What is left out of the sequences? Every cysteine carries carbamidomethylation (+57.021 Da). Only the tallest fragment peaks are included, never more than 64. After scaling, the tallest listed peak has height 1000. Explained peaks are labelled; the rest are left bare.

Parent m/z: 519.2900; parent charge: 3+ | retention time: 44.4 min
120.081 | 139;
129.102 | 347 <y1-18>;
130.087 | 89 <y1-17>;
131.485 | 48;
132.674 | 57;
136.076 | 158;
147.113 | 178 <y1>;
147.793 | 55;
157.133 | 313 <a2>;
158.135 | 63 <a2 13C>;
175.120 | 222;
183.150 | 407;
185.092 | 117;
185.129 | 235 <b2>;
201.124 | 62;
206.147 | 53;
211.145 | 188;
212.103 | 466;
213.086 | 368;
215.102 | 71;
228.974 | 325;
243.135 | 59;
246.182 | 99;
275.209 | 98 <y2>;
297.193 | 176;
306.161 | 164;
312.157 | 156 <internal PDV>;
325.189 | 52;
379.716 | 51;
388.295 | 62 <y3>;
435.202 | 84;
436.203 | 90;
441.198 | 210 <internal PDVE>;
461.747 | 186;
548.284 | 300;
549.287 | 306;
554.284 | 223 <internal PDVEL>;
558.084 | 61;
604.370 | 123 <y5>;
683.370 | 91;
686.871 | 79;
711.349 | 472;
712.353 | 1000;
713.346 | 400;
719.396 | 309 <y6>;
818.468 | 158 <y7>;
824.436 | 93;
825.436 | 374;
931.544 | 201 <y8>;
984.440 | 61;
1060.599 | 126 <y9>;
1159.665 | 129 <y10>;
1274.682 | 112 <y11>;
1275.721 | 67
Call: IAPDVELVDTDLKK [confident]
Calculated monoisotopic mass: 1554.8505 Da | Intensity explained: 31% | Precursor neutral mass: 1554.848 Da

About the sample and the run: Sample conditions: organism: Metallosphaera javensis; material: whole cells; treatment: none (host monoculture). Protease: trypsin. MS instrument: Orbitrap Exploris 480 | fragmentation: HCD.